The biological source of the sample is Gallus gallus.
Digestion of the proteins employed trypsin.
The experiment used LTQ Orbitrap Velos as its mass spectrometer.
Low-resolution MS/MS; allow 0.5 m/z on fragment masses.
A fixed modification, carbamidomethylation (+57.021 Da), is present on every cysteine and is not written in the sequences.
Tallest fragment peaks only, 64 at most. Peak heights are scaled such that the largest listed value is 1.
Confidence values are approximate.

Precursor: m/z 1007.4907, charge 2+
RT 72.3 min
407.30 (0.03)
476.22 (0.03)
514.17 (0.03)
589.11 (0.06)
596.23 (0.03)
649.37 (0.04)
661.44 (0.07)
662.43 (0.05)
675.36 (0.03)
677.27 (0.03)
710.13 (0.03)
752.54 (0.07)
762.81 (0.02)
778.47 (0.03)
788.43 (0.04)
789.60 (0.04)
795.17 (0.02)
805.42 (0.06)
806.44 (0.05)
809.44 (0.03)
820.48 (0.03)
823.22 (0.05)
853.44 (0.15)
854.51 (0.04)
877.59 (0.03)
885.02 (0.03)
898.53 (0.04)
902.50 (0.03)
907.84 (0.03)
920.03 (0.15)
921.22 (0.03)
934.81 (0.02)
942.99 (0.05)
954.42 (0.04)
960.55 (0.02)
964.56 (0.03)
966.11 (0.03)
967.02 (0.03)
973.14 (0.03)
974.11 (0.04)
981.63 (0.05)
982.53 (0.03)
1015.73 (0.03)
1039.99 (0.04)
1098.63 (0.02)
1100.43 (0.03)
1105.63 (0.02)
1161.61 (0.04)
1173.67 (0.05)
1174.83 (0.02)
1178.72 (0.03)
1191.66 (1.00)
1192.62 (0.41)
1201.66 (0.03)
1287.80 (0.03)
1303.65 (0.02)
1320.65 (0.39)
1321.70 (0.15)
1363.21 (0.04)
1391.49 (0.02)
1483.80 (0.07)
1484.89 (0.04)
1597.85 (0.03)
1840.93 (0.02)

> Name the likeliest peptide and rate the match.
1) ISSENYEPLQTYLEATR - 0.99

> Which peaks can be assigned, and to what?
476.22 y(4)
752.54 y(6)
853.44 y(7)
981.63 y(8)
1191.66 y(10)
1320.65 y(11)
1483.80 y(12)
1597.85 y(13)
823.22 b(7)
920.03 b(8)
1161.61 b(10)
964.56 y(8)-NH3
1173.67 y(10)-H2O
1303.65 y(11)-NH3
514.17 b(5)-NH3
677.27 b(6)-NH3
805.42 b(7)-H2O
902.50 b(8)-H2O
854.51 y(7) isotope
921.22 b(8) isotope
982.53 y(8) isotope
1174.83 y(10)-H2O isotope
1192.62 y(10) isotope
1321.70 y(11) isotope
1484.89 y(12) isotope

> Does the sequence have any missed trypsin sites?
No missed sites.

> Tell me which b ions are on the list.
b7, b8 and b10.

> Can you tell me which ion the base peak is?
Assignment for m/z 1191.66: y(10), i.e. the last 10 residues (PLQTYLEATR), charge 1+.

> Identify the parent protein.
Sperm associated antigen 17 (SPAG17, A0A8V0ZU97), residues 263 to 279.